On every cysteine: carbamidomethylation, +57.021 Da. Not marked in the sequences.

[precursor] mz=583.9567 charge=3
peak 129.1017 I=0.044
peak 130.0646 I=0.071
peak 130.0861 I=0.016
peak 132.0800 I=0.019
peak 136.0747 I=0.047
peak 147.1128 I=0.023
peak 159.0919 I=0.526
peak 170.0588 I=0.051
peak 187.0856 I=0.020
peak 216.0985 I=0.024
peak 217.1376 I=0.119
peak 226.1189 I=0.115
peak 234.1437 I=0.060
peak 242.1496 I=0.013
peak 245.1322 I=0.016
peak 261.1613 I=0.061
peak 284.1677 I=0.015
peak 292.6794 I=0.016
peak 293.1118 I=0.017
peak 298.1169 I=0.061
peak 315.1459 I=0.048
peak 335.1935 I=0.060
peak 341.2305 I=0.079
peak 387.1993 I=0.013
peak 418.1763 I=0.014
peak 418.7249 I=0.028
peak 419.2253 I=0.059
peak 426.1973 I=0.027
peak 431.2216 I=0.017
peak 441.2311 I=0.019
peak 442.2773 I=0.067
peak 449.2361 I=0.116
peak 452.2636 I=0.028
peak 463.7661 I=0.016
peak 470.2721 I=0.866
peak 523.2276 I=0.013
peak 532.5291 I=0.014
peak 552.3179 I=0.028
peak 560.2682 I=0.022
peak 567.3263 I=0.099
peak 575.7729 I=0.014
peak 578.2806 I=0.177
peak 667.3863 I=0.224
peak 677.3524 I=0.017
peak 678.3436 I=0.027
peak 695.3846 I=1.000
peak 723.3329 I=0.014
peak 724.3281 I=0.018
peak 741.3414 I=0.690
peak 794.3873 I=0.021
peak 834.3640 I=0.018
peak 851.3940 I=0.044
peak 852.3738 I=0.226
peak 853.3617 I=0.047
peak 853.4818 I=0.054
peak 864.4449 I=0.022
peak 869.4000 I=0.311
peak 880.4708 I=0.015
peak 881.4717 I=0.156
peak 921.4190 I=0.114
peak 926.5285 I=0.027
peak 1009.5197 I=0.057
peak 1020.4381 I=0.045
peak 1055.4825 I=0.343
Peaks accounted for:
y1	147.1128
y2	234.1437
y3	335.1935
y4	449.2361
y5	578.2806
y6	741.3414
y7	869.4000
y8	1055.4825
b3	341.2305
b4	470.2721
b5	567.3263
b5^2	284.1677
b6	695.3846
b7	881.4717
b7^2	441.2311
b8	1009.5197
y1-H2O	129.1017
y1-NH3	130.0861
y3-H2O^2	159.0919
y4-H2O	431.2216
y5-H2O	560.2682
y6-H2O	723.3329
y7-H2O	851.3940
y7-NH3	852.3738
y7-H2O^2	426.1973
b4-H2O	452.2636
b7-NH3	864.4449
a4	442.2773
a6	667.3863
NT internal	216.0985
PQ internal	226.1189
YE internal	293.1118
QW internal	315.1459
imm. Y	136.0747
Candidate sequences:
#1 RLAEPQWQYENTSK: firm, 99%
Calculated monoisotopic mass: 1748.8482 Da
Backbone bonds with an ion: 11 of 13
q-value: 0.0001

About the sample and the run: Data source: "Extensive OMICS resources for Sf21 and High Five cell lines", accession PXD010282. Organisms in this study: Spodoptera frugiperda and Trichoplusia ni. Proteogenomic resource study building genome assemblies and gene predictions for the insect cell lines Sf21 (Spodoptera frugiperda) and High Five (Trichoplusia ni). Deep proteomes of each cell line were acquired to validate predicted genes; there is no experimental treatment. Sample details: strain: High Five; material: cells; extract: tryptic peptides, high pH reversed-phase prefractionated; method: MaxQuant Andromeda peak list, HCD FTMS. Proteins were subjected to digestion with trypsin. Note that fragments of known charge are reported as if singly charged.